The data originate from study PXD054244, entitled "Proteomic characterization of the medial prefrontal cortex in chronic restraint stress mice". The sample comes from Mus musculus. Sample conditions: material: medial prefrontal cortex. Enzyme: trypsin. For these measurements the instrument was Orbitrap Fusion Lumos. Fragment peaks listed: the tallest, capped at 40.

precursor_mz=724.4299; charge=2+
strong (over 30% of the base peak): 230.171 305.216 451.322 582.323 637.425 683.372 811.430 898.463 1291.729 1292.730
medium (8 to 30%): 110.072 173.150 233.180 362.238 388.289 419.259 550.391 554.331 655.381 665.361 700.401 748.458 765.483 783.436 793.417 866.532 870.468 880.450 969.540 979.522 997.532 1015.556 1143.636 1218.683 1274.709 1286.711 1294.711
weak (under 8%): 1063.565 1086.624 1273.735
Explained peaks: y1 (451.322) | y2 (550.391) | y3 (637.425) | y4 (765.483) | y5 (866.532) | y7 (1086.624) | b1 (362.238) | b2 (419.259) | b3 (582.323) | b4 (683.372) | b5 (811.430) | b6 (898.463) | b7 (997.532) | y4-NH3 (748.458) | b4-H2O (665.361) | b5-H2O (793.417) | b6-H2O (880.450) | b7-H2O (979.522) | a3 (554.331) | a4 (655.381) | a5 (783.436) | a6 (870.468) | a7 (969.540) | intact tag (305.216)
Top candidate: (tmtpro)-GGYTQSVK(tmtpro) [firm, 99%]
Modifications: a TMTpro tag on the N-terminus and a TMTpro tag on K8
Error: +8.6 ppm
Order not shown by the fragments: none